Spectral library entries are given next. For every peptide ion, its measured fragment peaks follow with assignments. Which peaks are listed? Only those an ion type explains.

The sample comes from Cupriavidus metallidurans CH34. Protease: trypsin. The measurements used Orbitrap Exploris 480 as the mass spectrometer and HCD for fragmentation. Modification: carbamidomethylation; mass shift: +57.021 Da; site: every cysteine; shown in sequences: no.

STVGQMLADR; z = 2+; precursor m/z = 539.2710
(129.102 36) (VG-CO internal)
(157.097 6) (VG internal)
(158.092 6) (y(1)-NH3)
(161.092 24) (a(2))
(171.076 19) (b(2)-H2O)
(173.128 17) (TV-CO internal)
(175.119 49) (y(1))
(186.089 9) (GQ internal)
(189.086 33) (b(2))
(201.124 10) (TV internal)
(270.146 15) (b(3)-H2O)
(285.155 6) (VGQ internal)
(290.145 4) (y(2))
(316.166 7) (MLA internal)
(317.128 6) (GQM internal)
(344.157 12) (y(3)-NH3)
(361.185 16) (y(3))
(474.267 24) (y(4))
(605.308 33) (y(5))
(733.371 20) (y(6))
(773.358 10) (y(7)-NH3)
(790.387 100) (y(7))
(889.456 34) (y(8))
Probability correct: 99%

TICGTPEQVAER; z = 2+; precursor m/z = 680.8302
(175.118 37) (y(1))
(187.144 100) (a(2))
(215.139 19) (b(2))
(310.140 13) (TPE-H2O internal)
(319.106 27) (CGT internal)
(328.150 19) (TPE internal)
(602.322 12) (y(5))
(731.383 29) (y(6))
(828.421 100) (y(7))
(929.464 10) (y(8))
(986.484 46) (y(9))
(1146.523 62) (y(10))
Probability correct: 99%